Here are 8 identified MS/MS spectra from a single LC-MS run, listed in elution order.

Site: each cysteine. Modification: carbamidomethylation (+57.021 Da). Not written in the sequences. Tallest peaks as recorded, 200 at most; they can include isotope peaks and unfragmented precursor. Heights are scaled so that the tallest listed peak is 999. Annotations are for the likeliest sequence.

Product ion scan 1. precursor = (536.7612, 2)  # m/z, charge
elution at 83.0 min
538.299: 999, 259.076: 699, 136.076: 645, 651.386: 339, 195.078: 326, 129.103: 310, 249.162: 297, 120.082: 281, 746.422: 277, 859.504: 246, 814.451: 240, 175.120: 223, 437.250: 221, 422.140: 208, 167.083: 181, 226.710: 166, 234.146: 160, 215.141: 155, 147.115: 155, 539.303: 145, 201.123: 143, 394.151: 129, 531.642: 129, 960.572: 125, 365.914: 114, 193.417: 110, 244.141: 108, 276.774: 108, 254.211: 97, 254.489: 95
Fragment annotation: 175.120: y1, 437.250: y3, 651.386: y5, 814.451: y6, 259.076: b2, 422.140: b3, 195.078: b2-CH4SO, 215.141: int IT, 136.076: Y immonium
ID: (-17.03)-QM(+15.99)YITYVR
Conf.: 95%
Alternative assignments: none found
Mods: cyclisation to pyroglutamate on the N-terminus and oxidation on M2 | Bonds covered: 4 of 7 | Protein: Nucleolar complex protein 2 homolog (NOC2L, Q9Y3T9) | Order not fixed by the main ion series: Q1-M2, I4-T5, Y6-V7

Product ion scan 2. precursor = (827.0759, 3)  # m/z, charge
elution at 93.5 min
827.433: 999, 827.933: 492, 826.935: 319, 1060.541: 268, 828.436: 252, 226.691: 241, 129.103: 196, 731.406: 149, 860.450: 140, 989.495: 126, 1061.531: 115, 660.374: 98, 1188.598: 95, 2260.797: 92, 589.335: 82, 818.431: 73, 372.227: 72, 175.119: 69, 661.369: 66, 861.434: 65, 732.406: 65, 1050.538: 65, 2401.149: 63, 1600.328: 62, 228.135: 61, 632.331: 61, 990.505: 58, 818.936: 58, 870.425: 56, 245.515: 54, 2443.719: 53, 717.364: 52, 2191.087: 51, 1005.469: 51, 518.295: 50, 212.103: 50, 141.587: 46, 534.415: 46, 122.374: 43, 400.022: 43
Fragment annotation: 175.119: y1, 518.295: y4, 589.335: y5, 660.374: y6, 731.406: y7, 860.450: y8, 989.495: y9, 1060.541: y10, 1188.598: y11, 717.364: b6, 372.227: y3-NH3, 228.135: int NL, 732.406: y7 M+1, 990.505: y9 M+1
ID: KNLDVM(+15.99)KEAM(+15.99)VQAEEAAAEITR
Conf.: 90%
Alternative assignments: none found
Mods: oxidation on M6 and oxidation on M10 | Bonds covered: 10 of 21 | Protein: Nucleolar protein 56 (NOP56, O00567) | Order not fixed by the main ion series: K1-M6, K7-V11, E19-T21

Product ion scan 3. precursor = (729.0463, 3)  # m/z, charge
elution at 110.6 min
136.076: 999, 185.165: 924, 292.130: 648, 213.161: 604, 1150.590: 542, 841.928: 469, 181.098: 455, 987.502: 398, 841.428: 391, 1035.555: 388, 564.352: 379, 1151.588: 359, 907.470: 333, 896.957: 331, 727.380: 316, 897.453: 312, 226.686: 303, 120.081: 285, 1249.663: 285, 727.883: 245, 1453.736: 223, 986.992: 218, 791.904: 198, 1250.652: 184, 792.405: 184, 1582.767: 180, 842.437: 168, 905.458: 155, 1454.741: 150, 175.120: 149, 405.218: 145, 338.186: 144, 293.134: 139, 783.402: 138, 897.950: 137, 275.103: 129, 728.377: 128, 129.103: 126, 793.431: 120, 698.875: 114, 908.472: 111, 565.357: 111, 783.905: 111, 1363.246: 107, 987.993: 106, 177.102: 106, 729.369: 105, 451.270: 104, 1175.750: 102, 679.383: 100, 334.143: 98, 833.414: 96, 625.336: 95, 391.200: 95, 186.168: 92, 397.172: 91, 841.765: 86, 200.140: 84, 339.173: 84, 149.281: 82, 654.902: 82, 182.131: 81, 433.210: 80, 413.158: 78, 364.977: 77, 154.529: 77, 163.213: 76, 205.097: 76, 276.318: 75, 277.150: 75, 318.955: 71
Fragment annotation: 175.120: y1, 338.186: y2, 451.270: y3, 564.352: y4, 679.383: y5, 793.431: y6, 907.470: y7, 1249.663: y10, 625.336: y10^2, 698.875: y11^2, 1453.736: y12, 727.380: y12^2, 791.904: y13^2, 841.428: y14^2, 905.458: y15^2, 986.992: y16^2, 213.161: b2, 1035.555: b9, 1150.590: b10, 783.402: y13-NH3^2, 896.957: y15-NH3^2, 185.165: a2, 177.102: int GF-CO, 205.097: int GF, 292.130: int YQ, 334.143: int EGF, 391.200: int YQV, 405.218: int LYQ, 433.210: int VEGF, 120.081: F immonium, 136.076: Y immonium, 186.168: a2 M+1, 293.134: int YQ M+1, 565.357: y4 M+1, 727.883: y12^2 M+1, 783.905: y13-NH3^2 M+1, 792.405: y13^2 M+1, 841.928: y14^2 M+1, 842.437: y14^2 M+2, 897.453: y15-NH3^2 M+1, 897.950: y15-NH3^2 M+2, 908.472: y7 M+1, 987.502: y16^2 M+1, 1151.588: b10 M+1, 1454.741: y12 M+1
ID: VLYQVEGFVDKNNDLLYR
Conf.: 99%
Alternative assignments: none found
Mods: none | Bonds covered: 16 of 17 | Protein: Unconventional myosin-Ib (MYO1B, O43795) | Order not fixed by the main ion series: V1-L2

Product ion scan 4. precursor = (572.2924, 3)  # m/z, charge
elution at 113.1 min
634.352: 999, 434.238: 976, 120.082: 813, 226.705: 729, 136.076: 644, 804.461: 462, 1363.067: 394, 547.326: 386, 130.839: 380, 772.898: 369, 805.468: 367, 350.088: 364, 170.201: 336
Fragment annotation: 434.238: y4, 547.326: y5, 634.352: y6, 804.461: y8, 120.082: F immonium, 136.076: Y immonium, 805.468: y8 M+1
ID: FVDEGSLYGLSIATSR
Conf.: 90%
Alternative assignments: none found
Mods: none | Bonds covered: 4 of 15 | Protein: U3 small nucleolar RNA-associated protein 18 homolog (UTP18, Q9Y5J1) | Order not fixed by the main ion series: F1-Y8, G9-L10, A13-R16

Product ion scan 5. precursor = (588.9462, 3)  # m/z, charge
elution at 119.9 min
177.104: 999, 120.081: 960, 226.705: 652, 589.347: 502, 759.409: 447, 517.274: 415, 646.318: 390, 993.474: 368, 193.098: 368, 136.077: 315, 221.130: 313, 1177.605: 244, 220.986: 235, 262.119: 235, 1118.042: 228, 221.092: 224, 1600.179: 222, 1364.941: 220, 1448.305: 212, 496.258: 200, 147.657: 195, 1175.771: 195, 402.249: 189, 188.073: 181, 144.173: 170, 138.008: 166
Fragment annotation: 402.249: y3, 517.274: y4, 646.318: y5, 759.409: y6, 993.474: y8, 262.119: b3, 177.104: a2, 193.098: int GY-CO, 221.092: int GY, 120.081: F immonium, 136.077: Y immonium
ID: GFGYVTFSM(+15.99)LEDVQR
Conf.: 90%
Alternative assignments: none found
Mods: oxidation on M9 | Bonds covered: 6 of 14 | Protein: RNA-binding protein 28 (RBM28, Q9NW13) | Order not fixed by the main ion series: G1-G3, Y4-F7, S8-M9, V13-R15

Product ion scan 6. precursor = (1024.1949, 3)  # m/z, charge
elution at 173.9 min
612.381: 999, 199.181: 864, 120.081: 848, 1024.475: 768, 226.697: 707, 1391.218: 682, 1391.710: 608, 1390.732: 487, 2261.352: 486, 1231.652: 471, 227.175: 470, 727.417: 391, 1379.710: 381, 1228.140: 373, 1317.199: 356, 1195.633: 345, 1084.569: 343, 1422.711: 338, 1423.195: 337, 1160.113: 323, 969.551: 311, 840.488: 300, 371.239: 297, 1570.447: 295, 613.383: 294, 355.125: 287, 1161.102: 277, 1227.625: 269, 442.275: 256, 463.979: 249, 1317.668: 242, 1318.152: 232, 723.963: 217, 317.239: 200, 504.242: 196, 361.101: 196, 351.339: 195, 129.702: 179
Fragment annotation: 371.239: y3, 442.275: y4, 612.381: y6, 727.417: y7, 840.488: y8, 969.551: y9, 1084.569: y10, 1231.652: y11, 1227.625: y21^2, 1422.711: y24^2, 227.175: b2, 1195.633: y21-CH4SO^2, 199.181: a2, 504.242: int LFDQ, 120.081: F immonium, 613.383: y6 M+1
ID: LLFDQAYQM(+15.99)RPSIIFFDEIDGLAPVR
Conf.: 90%
Alternative assignments: none found
Mods: oxidation on M9 | Bonds covered: 10 of 25 | Protein: ATPase family AAA domain-containing protein 2 (ATAD2, Q6PL18) | Order not fixed by the main ion series: F3-Q5, A6-F15, G21-L22, P24-R26

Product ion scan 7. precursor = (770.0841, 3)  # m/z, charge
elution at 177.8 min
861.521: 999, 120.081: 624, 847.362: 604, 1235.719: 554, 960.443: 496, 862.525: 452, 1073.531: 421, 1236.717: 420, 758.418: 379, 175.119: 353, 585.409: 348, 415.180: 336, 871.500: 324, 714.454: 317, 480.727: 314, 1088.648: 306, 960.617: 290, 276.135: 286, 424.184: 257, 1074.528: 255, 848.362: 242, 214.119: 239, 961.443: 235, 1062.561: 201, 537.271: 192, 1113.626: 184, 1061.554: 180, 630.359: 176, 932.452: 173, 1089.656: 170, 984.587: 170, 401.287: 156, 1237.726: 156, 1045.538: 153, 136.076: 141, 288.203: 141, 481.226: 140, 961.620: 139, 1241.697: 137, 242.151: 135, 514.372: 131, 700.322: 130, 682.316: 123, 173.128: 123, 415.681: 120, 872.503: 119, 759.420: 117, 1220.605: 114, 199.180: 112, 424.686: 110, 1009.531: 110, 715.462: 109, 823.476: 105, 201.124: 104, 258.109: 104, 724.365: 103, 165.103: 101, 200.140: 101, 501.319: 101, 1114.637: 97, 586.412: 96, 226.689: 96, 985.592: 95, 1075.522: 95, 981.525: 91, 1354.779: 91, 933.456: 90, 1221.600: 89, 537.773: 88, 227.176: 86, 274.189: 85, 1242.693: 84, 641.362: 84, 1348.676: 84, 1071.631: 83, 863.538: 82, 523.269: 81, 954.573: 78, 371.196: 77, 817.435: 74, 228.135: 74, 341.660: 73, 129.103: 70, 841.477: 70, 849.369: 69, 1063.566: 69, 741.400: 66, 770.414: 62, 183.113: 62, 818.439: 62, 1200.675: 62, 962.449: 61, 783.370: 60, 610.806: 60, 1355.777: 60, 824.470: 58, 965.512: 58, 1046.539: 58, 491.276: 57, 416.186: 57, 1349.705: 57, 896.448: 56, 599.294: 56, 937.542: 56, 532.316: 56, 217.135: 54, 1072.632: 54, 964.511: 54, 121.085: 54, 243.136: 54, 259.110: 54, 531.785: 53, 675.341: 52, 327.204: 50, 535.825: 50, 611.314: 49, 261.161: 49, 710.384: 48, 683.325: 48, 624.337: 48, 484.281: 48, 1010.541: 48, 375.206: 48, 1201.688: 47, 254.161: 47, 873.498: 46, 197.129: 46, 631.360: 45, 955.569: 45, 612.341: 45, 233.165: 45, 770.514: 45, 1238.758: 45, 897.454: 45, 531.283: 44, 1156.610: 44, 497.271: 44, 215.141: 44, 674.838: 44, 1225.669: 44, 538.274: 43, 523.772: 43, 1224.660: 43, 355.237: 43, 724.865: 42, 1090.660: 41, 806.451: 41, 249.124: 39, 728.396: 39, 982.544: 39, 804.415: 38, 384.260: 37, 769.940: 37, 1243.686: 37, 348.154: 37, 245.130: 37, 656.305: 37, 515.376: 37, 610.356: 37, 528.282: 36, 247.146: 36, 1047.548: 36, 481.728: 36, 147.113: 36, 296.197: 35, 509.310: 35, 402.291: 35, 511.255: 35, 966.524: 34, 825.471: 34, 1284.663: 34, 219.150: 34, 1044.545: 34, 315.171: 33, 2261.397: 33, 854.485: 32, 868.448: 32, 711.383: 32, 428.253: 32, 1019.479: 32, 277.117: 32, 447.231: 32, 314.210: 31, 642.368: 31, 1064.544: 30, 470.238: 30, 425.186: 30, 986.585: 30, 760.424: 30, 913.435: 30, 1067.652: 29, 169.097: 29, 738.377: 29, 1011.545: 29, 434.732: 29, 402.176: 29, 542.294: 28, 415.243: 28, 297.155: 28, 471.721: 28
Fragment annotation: 175.119: y1, 288.203: y2, 401.287: y3, 514.372: y4, 585.409: y5, 714.454: y6, 861.521: y7, 1088.648: y9, 1235.719: y10, 254.161: b2, 470.238: b4, 700.322: b6, 847.362: b7, 424.184: b7^2, 960.443: b8, 480.727: b8^2, 1073.531: b9, 537.271: b9^2, 1220.605: b10, 610.806: b10^2, 1348.676: b11, 674.838: b11^2, 724.365: b12^2, 384.260: y3-NH3, 1071.631: y9-NH3, 535.825: y9-H2O^2, 682.316: b6-H2O, 341.660: b6-H2O^2, 783.370: b7-CH4SO, 415.180: b7-H2O^2, 896.448: b8-CH4SO, 471.721: b8-H2O^2, 1009.531: b9-CH4SO, 1284.663: b11-CH4SO, 932.452: a8, 1045.538: a9, 199.180: int LI-CO, 200.140: int QV-CO, 219.150: int VF-CO, 227.176: int LI, 228.135: int QV, 233.165: int IF-CO, 247.146: int VF, 249.124: int FE-CO, 259.110: int FE-H2O, 261.161: int IF, 276.135: int FQ, 277.117: int FE, 348.154: int FEA, 375.206: int FQV, 120.081: F immonium, 121.085: F immonium M+1, 402.291: y3 M+1, 415.681: b7-H2O^2 M+1, 416.186: b7-H2O^2 M+2, 424.686: b7^2 M+1, 425.186: b7^2 M+2, 481.226: b8^2 M+1, 481.728: b8^2 M+2, 515.376: y4 M+1, 537.773: b9^2 M+1, 538.274: b9^2 M+2, 586.412: y5 M+1, 675.341: b11^2 M+1, 683.325: b6-H2O M+1, 715.462: y6 M+1, 724.865: b12^2 M+1, 848.362: b7 M+1, 849.369: b7 M+2, 862.525: y7 M+1, 897.454: b8-CH4SO M+1, 933.456: a8 M+1, 961.443: b8 M+1, 962.449: b8 M+2, 1010.541: b9-CH4SO M+1, 1011.545: b9-CH4SO M+2, 1046.539: a9 M+1, 1047.548: a9 M+2, 1072.632: y9-NH3 M+1, 1074.528: b9 M+1, 1075.522: b9 M+2, 1089.656: y9 M+1, 1090.660: y9 M+2, 1221.600: b10 M+1, 1236.717: y10 M+1, 1237.726: y10 M+2
ID: RPESETM(+15.99)LIFQVFEAILLR
Conf.: 99%
Alternative assignments: none found
Mods: oxidation on M7 | Bonds covered: 15 of 18 | Protein: Nucleolar pre-ribosomal-associated protein 1 (URB1, O60287) | Order not fixed by the main ion series: R1-P2, E3-S4, E5-T6
Apparently also in the isolation window: VNISNISIIIQELLQENIVR/3 at m/z 770.11, with 214.119: b2, 274.189: y2, 327.204: b3, 501.319: y4, 528.282: b5, 630.359: y5, 641.362: b6, 728.396: b7, 758.418: y6, 841.477: b8, 871.500: y7, 984.587: y8, 1067.652: b10, 1113.626: y9, 1354.779: y11

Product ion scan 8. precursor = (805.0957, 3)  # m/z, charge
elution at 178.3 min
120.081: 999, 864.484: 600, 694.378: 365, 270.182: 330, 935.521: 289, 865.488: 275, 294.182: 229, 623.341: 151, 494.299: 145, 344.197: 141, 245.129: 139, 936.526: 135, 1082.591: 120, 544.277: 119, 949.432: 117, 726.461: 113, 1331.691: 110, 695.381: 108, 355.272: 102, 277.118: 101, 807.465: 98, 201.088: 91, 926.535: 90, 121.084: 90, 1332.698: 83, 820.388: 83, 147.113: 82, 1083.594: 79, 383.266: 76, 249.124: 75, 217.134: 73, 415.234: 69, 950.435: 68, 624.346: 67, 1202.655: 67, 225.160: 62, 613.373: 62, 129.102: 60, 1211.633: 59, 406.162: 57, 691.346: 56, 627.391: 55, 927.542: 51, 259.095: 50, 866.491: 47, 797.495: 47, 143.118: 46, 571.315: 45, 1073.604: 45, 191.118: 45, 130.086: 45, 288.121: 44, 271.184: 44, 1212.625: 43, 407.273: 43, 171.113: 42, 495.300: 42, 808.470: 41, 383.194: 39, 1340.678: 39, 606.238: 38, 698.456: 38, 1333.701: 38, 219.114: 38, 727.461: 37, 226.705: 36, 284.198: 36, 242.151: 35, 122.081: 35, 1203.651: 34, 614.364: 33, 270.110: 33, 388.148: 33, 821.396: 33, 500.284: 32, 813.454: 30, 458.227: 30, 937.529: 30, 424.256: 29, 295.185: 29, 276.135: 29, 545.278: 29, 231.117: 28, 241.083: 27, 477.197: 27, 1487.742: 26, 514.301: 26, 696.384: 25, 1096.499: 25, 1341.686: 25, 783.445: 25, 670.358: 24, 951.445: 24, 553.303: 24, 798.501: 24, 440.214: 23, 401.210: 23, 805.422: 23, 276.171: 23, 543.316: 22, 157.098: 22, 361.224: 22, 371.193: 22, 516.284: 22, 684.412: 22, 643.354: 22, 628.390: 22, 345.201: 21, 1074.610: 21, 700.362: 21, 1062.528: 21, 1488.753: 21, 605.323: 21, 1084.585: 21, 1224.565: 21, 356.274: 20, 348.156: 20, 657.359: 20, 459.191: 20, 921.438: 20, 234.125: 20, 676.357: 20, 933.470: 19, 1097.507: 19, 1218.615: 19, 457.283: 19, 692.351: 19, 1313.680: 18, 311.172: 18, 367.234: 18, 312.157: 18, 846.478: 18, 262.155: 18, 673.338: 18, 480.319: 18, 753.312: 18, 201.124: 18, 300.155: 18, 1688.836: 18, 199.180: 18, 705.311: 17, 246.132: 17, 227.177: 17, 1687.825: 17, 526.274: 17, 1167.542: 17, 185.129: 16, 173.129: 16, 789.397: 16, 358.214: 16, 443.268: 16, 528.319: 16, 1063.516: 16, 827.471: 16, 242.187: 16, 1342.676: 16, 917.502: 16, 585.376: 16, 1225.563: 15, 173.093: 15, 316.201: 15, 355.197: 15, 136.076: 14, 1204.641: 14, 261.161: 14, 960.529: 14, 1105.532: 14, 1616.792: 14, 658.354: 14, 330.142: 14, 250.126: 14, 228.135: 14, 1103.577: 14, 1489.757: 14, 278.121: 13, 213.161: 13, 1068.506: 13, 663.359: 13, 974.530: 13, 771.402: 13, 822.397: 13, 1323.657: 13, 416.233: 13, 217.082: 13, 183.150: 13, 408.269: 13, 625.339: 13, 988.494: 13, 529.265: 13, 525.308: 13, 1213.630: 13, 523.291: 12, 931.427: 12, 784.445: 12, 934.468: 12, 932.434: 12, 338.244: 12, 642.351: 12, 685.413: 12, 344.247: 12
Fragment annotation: 147.113: y1, 294.182: y2, 494.299: y4, 623.341: y5, 694.378: y6, 807.465: y7, 864.484: y8, 935.521: y9, 1082.591: y10, 1211.633: y11, 1340.678: y12, 1487.742: y13, 1616.792: y14, 1687.825: y15, 157.098: b2, 270.182: b3, 383.266: b4, 480.319: b5, 627.391: b6, 726.461: b7, 797.495: b8, 926.535: b9, 1073.604: b10, 1202.655: b11, 1331.691: b12, 130.086: y1-NH3, 276.171: y2-H2O, 846.478: y8-H2O, 1323.657: y12-NH3, 1313.680: b12-H2O, 129.102: a2, 242.187: a3, 355.272: a4, 143.118: int GI-CO, 171.113: int GI, 173.093: int AE-CO, 173.129: int SI-CO, 185.129: int LA, 191.118: int FA-CO, 199.180: int IL-CO, 201.088: int AE, 201.124: int SI, 217.082: int ES, 217.134: int PF-CO, 219.114: int FA, 227.177: int IL, 241.083: int EE-H2O, 242.151: int AGL, 245.129: int PF, 249.124: int EF-CO, 259.095: int EE, 261.161: int IF, 270.110: int AES-H2O, 276.135: int FAG, 277.118: int EF, 284.198: int GIL, 288.121: int AES, 300.155: int VAE, 344.197: int PFV, 348.156: int AEF, 358.214: int LPF, 371.193: int GLAE, 406.162: int EFE, 415.234: int PFVA, 457.283: int LPFV, 477.197: int AEFE, 544.277: int PFVAE, 691.346: int PFVAEF, 120.081: F immonium, 121.084: F immonium M+1, 246.132: int PF M+1, 250.126: int EF-CO M+1, 271.184: b3 M+1, 278.121: int EF M+1, 295.185: y2 M+1, 345.201: int PFV M+1, 356.274: a4 M+1, 416.233: int PFVA M+1, 495.300: y4 M+1, 545.278: int PFVAE M+1, 624.346: y5 M+1, 628.390: b6 M+1, 692.351: int PFVAEF M+1, 695.381: y6 M+1, 696.384: y6 M+2, 727.461: b7 M+1, 798.501: b8 M+1, 808.470: y7 M+1, 865.488: y8 M+1, 866.491: y8 M+2, 927.542: b9 M+1, 936.526: y9 M+1, 937.529: y9 M+2, 1074.610: b10 M+1, 1083.594: y10 M+1, 1203.651: b11 M+1, 1332.698: b12 M+1, 1333.701: b12 M+2, 1341.686: y12 M+1, 1488.753: y13 M+1, 1489.757: y13 M+2, 1688.836: y15 M+1
ID: VGILPFVAEFEEFAGLAESIFK
Conf.: 99%
Alternative assignments: none found
Mods: none | Bonds covered: 19 of 21 | Protein: Exocyst complex component 1 (EXOC1, Q9NV70) | Order not fixed by the main ion series: V1-G2, S19-I20

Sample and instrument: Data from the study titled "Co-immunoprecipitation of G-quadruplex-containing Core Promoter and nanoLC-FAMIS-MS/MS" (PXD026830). The sample comes from Homo sapiens. The study asks how G-quadruplex structures in core promoter DNA influence transcription by identifying nuclear proteins that bind a biotin-labeled G4-forming core promoter DNA. Pull-downs with HEK293T nuclear extract were done with or without the G4-stabilizing ligand TMPyP4 (20 µM). Sample details: strain: HEK293T; material: nuclear extract; extract: pull-down with biotinylated G4-containing core promoter DNA; treatment: TMPyP4; dose: 20 µM. Protease used: trypsin. How were the spectra acquired? On Orbitrap Exploris 480, using HCD.